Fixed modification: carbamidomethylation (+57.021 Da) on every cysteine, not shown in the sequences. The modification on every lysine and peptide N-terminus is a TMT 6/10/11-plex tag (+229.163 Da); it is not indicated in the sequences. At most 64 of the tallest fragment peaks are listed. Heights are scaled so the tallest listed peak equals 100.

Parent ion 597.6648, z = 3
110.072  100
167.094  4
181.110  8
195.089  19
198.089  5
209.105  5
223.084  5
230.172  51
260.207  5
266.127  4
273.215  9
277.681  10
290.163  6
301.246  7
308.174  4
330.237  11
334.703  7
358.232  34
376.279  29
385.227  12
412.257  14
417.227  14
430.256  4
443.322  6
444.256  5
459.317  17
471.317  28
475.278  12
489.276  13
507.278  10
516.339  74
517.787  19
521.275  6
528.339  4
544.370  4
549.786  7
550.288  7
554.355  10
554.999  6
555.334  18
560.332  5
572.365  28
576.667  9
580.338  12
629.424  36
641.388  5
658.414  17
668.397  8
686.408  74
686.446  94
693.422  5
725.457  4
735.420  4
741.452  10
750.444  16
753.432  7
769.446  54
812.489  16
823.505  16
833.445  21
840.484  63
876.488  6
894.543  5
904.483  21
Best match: QLTNM[+15.9949]AHGLGM[+15.9949]K
Conf.: firm, 99%
Also possible: none in contention
Modified residues: oxidation on M5 and oxidation on M11 | Molecular formula: C70[13C]8H133N19[15N]2O22S2 | Theoretical neutral mass: 1789.9585 Da | Error: +7.9 ppm | Matched intensity: 79% | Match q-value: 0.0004 | From protein: Glycoside hydrolase family 18 (Dhaf_4489, B8FWJ2) | Species: Desulfitobacterium hafniense | Observed mass: 1789.973 Da | Order not shown by the fragments: G10-M11
Peaks accounted for:
m/z 376.279: y(1)
m/z 580.338: y(3)
m/z 693.422: y(4)
m/z 750.444: y(5)
m/z 444.256: y(6)++
m/z 358.232: b(1)
m/z 471.317: b(2)
m/z 572.365: b(3)
m/z 686.408: b(4)
m/z 833.445: b(5)
m/z 904.483: b(6)
m/z 521.275: b(7)++
m/z 549.786: b(8)++
m/z 459.317: y(2)-CH4SO
m/z 516.339: y(3)-CH4SO
m/z 629.424: y(4)-CH4SO
m/z 686.446: y(5)-CH4SO
m/z 823.505: y(6)-CH4SO
m/z 412.257: y(6)-CH4SO++
m/z 894.543: y(7)-CH4SO
m/z 554.355: b(3)-H2O
m/z 555.334: b(3)-NH3
m/z 668.397: b(4)-H2O
m/z 769.446: b(5)-CH4SO
m/z 840.484: b(6)-CH4SO
m/z 330.237: a(1)
m/z 443.322: a(2)
m/z 544.370: a(3)
m/z 658.414: a(4)
m/z 876.488: a(6)
m/z 266.127: internal AHG
m/z 308.174: internal HGL
m/z 110.072: Imm-H
m/z 230.172: whole tag
m/z 550.288: b(8)++ 13C

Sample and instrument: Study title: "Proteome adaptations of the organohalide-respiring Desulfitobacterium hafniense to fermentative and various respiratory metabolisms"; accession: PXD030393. Sample species: Desulfitobacterium hafniense DCB-2. The sample: strain: DCB-2; material: cells; extract: OFF-Gel peptide fraction; fraction: 12. Protein digestion was performed with trypsin. Precursors were fragmented using HCD; instrument: Orbitrap Fusion Lumos.